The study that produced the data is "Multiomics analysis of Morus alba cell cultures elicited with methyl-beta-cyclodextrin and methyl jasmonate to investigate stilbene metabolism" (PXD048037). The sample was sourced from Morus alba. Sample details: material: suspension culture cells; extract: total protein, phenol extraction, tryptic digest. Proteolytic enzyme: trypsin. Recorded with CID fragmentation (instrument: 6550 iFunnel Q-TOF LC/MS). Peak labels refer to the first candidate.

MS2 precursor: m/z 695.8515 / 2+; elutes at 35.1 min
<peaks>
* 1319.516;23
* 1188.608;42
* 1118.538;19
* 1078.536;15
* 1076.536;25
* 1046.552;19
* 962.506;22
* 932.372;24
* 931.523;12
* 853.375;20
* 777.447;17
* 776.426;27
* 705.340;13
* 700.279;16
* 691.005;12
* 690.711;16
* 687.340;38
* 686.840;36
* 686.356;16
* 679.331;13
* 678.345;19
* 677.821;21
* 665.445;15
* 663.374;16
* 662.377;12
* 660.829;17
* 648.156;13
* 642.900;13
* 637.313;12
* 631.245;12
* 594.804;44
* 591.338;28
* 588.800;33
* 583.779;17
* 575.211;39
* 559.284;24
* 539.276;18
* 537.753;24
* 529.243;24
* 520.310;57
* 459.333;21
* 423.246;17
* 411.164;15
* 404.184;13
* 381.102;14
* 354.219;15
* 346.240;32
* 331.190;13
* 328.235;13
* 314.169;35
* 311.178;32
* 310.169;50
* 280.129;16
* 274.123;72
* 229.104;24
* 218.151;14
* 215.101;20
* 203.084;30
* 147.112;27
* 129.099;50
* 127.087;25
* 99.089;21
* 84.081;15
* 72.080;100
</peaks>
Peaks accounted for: 147.112 -> y1 +K, 218.151 -> y2 +A, 346.240 -> y3 +K, 459.333 -> y4 +I, 931.523 -> y8, 1046.552 -> y9 +D, 559.284 -> y10^2 +A, 1188.608 -> y11 +A, 594.804 -> y11^2, 203.084 -> b2 +AM, 274.123 -> b3 +A, 575.211 -> b6 +ADD, 932.372 -> b9 +IDE, 328.235 -> y3-H2O, 686.840 -> p-H2O^2, 687.340 -> p-NH3^2, 84.081 -> immonium K-NH3
Putative peptide: AMAADDIDEIKAK
Match probability: 0.99
Mods: none | Formula: C58H99N15O22S | Error: +5.4 ppm | Share of listed intensity explained: 32% | Bonds covered: 9 of 12 | Protein match: Heat shock 70 kDa protein, mitochondrial (L484_014800, W9SKK5) | Precursor neutral mass: 1389.688 Da | Order not fixed by the main ion series: A1-M2, I7-E9